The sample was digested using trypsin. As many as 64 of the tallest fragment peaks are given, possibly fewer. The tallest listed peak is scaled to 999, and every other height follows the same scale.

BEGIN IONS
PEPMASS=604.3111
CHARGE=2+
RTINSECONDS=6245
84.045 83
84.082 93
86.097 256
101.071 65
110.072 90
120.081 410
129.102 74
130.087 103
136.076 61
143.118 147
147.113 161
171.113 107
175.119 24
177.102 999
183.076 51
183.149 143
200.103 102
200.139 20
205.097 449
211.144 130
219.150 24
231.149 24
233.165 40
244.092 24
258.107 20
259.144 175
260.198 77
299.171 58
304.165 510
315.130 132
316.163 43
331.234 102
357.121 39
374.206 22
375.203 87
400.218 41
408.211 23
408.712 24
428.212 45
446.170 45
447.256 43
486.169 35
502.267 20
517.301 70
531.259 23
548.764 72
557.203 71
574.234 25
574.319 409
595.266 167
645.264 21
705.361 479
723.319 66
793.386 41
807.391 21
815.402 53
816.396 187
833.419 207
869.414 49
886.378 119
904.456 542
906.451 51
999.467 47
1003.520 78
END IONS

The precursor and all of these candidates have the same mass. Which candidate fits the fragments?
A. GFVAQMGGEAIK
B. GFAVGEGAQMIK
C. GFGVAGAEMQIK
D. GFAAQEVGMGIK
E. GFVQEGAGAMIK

A

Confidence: 0.99
Fragment ions: Imm-E-H2O (84.045), Imm-K-NH3 (84.082), Imm-L/I (86.097), Imm-Q (101.071), Imm-F (120.081), y1-H2O+ (129.102), y1-NH3+ (130.087), int. VA-CO (143.118), y1+ (147.113), int. VA (171.113), a2+ (177.102), int. AQ (200.103), b2+ (205.097), int. GGE (244.092), int. GEA (258.107), y2+ (260.198), int. VAQ (299.171), b3+ (304.165), int. GGEA (315.130), y3+ (331.234), b4+ (375.203), y8-H2O++ (408.211), y8-H2O++ iso1 (408.712), y10++ (502.267), y5+ (517.301), y6+ (574.319), y7+ (705.361), y8-H2O+ (815.402), y8-NH3+ (816.396), y8+ (833.419), y9+ (904.456), y10+ (1003.520)